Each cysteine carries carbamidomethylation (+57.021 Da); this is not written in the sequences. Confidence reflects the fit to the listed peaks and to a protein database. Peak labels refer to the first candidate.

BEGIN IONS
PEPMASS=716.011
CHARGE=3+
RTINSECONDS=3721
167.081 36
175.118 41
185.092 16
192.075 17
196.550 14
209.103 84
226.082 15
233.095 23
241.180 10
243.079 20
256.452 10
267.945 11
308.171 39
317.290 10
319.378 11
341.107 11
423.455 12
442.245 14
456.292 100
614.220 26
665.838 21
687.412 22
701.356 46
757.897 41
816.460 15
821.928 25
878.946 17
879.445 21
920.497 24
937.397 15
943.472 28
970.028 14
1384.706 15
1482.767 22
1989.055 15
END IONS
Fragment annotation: [(175.118, "y1 +R"), (687.412, "y6"), (816.460, "y7 +E"), (665.838, "y11++"), (701.356, "y12++ +A"), (757.897, "y13++ +L"), (821.928, "y14++ +Q"), (878.946, "y15++ +N"), (943.472, "y16++ +E"), (243.079, "b2-H2O"), (614.220, "b5-H2O"), (233.095, "a2"), (879.445, "y15++ M+1")]
Peptide: EMENQLADRNEESLQLAR (99%)
PTMs: none | Chemical formula: C86H144N28O34S | Monoisotopic mass: 2145.0120 Da | Cleavages seen: 9 of 17 | Order not fixed by the main ion series: E1-M2, D8-E11, S13-A17

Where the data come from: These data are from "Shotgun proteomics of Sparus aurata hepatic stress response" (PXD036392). The sample was prepared from Sparus aurata. Sample details: material: liver; trial: overcrowding; time: 54 days. Digestion was done with trypsin. The data come from Q Exactive.